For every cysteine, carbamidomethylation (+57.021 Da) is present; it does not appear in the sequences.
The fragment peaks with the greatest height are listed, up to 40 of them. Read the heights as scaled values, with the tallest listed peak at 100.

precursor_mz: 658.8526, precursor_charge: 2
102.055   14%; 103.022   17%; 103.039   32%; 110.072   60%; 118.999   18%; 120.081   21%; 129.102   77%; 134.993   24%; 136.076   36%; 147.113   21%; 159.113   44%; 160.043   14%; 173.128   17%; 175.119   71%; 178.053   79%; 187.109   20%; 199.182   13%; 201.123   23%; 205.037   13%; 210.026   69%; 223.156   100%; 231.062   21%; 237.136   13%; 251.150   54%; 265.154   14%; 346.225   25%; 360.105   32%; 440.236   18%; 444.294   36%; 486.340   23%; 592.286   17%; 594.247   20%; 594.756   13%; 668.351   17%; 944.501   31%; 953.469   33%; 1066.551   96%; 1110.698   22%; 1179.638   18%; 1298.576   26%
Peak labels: {"y1 +R": 175.119, "y4 +GIV": 444.294, "y9": 953.469, "y10 +I": 1066.551, "y11 +I": 1179.638, "b2 +HI": 251.150, "b3-H2O": 346.225, "a2": 223.156, "int IS-CO": 173.128, "int IS": 201.123, "immonium H": 110.072, "immonium Y": 136.076}
Peptide: HIISGSYDGIVR (0.90)
Formula: C58H93N17O18
Precursor error: +1.7 ppm
Bond coverage: 5 of 11
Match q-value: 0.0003
Species: Saccharomyces cerevisiae

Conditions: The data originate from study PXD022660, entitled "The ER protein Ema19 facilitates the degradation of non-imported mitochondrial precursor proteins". The study's record names Chlamydomonas reinhardtii and Saccharomyces cerevisiae. The study asks how the ER membrane protein Ema19 affects the fate of mitochondrial precursor proteins that fail to be imported in yeast. Conditions of this sample: material: cell lysate; medium: full medium with 2% glucose; extract: GFP-Trap co-immunoprecipitation, on-bead tryptic digest. Proteolysis: trypsin. The data come from Q Exactive HF. Multiply charged fragments may be listed at their singly charged m/z, since the data were charge-deconvoluted.